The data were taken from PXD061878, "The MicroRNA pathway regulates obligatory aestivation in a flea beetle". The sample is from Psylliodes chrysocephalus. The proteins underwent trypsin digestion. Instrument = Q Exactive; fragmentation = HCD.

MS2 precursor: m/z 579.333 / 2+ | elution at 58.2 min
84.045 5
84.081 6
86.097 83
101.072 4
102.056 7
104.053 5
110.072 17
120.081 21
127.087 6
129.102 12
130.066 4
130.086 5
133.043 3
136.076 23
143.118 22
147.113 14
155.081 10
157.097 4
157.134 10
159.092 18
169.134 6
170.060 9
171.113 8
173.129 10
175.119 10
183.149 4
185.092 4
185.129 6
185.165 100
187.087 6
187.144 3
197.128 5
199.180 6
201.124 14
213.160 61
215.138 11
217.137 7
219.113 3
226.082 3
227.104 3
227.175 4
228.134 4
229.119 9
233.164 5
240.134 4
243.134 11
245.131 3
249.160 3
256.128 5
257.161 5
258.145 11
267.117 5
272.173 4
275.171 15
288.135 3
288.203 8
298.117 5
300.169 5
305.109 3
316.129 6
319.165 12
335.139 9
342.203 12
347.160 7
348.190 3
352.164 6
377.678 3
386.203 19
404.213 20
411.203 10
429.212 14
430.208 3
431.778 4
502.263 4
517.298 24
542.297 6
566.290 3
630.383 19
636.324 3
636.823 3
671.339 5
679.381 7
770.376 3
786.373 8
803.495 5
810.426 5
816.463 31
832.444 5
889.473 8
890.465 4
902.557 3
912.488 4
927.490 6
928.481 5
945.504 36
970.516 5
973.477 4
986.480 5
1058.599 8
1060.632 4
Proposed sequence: VLEWLIEQK
Probability correct: 99%
Other contenders: none
Formula: C55H88N12O15 | Theoretical neutral mass: 1156.6492 Da | Cleavages seen: 7 of 8 | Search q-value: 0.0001 | Protein match: Thioredoxin domain-containing protein (PSYICH_LOCUS13822, A0A9P0DB43) | Protein positions: 985-993 | Protein's organism: Psylliodes chrysocephalus | Residues whose order the peaks leave open: V1-L2
Fragment matches: 147.113: y1; 275.171: y2; 404.213: y3; 517.298: y4; 630.383: y5; 816.463: y6; 945.504: y7; 213.160: b2; 342.203: b3; 129.102: y1-H2O; 130.086: y1-NH3; 257.161: y2-H2O; 258.145: y2-NH3; 386.203: y3-H2O; 927.490: y7-H2O; 928.481: y7-NH3; 185.165: a2; 199.180: LI-CO internal; 215.138: LE-CO internal; 227.175: LI internal; 243.134: LE internal; 272.173: WL-CO internal; 288.135: EW-CO internal; 298.117: EW-H2O internal; 300.169: WL internal; 316.129: EW internal; 411.203: LEW-H2O internal; 429.212: LEW internal; 542.297: LEWL internal; 84.045: imm(E-H2O); 84.081: imm(K-NH3); 86.097: imm(L/I); 101.072: imm(Q); 102.056: imm(E); 159.092: imm(W)